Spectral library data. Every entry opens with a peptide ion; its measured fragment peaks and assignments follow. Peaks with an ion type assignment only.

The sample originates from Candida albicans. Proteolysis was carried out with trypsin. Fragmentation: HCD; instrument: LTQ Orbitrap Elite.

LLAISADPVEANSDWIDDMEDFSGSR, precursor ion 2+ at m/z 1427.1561
157.135:19 = int LA-CO
159.078:4 = int SA
169.135:17 = int PV-CO
175.120:8 = y1
185.130:17 = int LA
197.129:14 = int PV
199.182:32 = a2
201.125:10 = int IS
227.177:82 = b2
254.151:10 = int AIS-H2O
272.161:13 = int AIS
274.104:16 = int SAD
298.214:100 = b3
312.157:6 = int DPV
319.175:14 = y3
326.172:17 = int PVE
343.199:7 = int AISA
383.304:21 = a4
385.249:11 = int LAIS
387.191:15 = int ISAD
397.210:7 = int PVEA
406.207:22 = y4
411.300:12 = b4
480.320:5 = b5-H2O
553.276:56 = y5
668.304:22 = y6
684.396:12 = b7
797.345:12 = y7
928.389:35 = y8
1043.418:31 = y9
1085.462:5 = y19++
1158.441:33 = y10
1271.527:20 = y11
1457.611:30 = y12
1572.640:8 = y13
1659.681:13 = y14
1773.710:16 = y15
1844.753:19 = y16
1956.753:5 = y17-NH3
2169.919:34 = y19
Posterior probability: 0.99